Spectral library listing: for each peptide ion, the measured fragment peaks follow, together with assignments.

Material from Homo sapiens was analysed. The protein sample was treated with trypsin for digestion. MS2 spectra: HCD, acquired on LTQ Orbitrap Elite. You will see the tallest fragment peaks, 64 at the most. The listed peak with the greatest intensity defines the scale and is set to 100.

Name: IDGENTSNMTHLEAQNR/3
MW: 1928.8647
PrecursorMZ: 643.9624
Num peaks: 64
129.102 11
141.066 9
147.113 8
157.133 8
159.076 14 internal-GE-CO
171.076 8
173.055 15 internal-DG
175.118 19 y1
183.113 36
187.071 14 internal-GE
188.103 10 internal-NT-CO
201.123 52 a2
202.082 10 internal-SN
216.097 17 internal-NT
229.119 62 b2
272.134 8 y2-NH3
284.086 8 internal-DGE-H2O
286.140 22 b3
289.161 11 y2
301.113 15 internal-GEN
302.098 18 internal-DGE
369.176 12
387.189 8
417.220 18 y3
434.229 24 y7 2+
484.747 17 y8 2+
488.256 64 y4
550.267 8 y9 2+
598.777 7 y10-NH3 2+
599.289 9 y5-H2O
607.286 20 y10 2+
617.300 81 y5
650.801 43 y11 2+
692.320 14 y12-H2O 2+
701.332 35 y12 2+
702.324 7
730.383 92 y6
741.329 12
749.345 12 y13-H2O 2+
749.839 30 y13-NH3 2+
758.352 51 y13 2+
813.869 8 y14-H2O 2+
814.363 11 y14-NH3 2+
822.867 11 y14 2+
833.866 12
842.377 13 y15-H2O 2+
842.871 25 y15-NH3 2+
851.384 56 y15 2+
867.240 8
867.443 100 y7
882.384 8
891.380 9
891.876 18
899.889 18 y16-H2O 2+
900.386 42 y16-NH3 2+
908.894 55 y16 2+
968.489 80 y8
1087.416 7
1099.533 35 y9
1213.568 29 y10
1215.545 7
1300.600 37 y11
1329.538 7
1401.639 10 y12
Estimated probability: 0.99